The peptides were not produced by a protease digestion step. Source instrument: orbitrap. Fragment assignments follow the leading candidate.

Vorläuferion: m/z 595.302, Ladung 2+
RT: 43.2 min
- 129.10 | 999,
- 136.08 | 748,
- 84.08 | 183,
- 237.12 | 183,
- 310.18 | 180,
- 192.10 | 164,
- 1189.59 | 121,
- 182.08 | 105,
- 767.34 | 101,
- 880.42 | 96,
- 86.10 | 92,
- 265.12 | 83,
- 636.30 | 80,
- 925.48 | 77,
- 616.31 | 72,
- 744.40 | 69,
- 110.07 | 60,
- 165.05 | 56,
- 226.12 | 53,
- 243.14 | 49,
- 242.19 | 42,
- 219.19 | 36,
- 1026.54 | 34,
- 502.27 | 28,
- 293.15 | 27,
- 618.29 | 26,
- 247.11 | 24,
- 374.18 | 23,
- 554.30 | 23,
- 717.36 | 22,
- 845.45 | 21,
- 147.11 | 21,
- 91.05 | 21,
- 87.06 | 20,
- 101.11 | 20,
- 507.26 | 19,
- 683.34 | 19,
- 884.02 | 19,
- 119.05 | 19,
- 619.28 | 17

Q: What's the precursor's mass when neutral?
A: The expression (m/z − 1.00728) × 2 evaluates to 1188.589 Da.

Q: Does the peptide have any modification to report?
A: No, none to report.

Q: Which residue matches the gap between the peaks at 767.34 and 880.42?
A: The spacing comes out at 113.08. That corresponds to leucine or isoleucine (L/I), residue mass 113.08.

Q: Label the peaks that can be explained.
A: 182.08: y1 +Y, 310.18: y2 +K, 554.30: y4 +ML, 683.34: y5 +E, 925.48: y7 +NK, 1026.54: y8 +T, 265.12: b2 +YT, 507.26: b4 +NK, 636.30: b5 +E, 767.34: b6 +M, 880.42: b7 +L, 293.15: y2-NH3, 247.11: b2-H2O, 618.29: b5-H2O, 619.28: b5-NH3, 237.12: a2, 1189.59: precursor, 242.19: internal LK, 243.14: internal NK, 374.18: internal EML, 502.27: internal KEML, 86.10: imm L/I, 87.06: imm N, 101.11: imm K, 136.08: imm Y

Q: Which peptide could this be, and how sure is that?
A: YTNKEMLKY
Confidence: very high

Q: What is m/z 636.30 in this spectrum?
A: m/z 636.30 = b5; the first 5 residues (YTNKE), charge 1+.

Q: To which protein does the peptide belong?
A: 3'-5' RNA helicase YTHDC2 (YTHDC2, Q9H6S0), residues 389 to 397.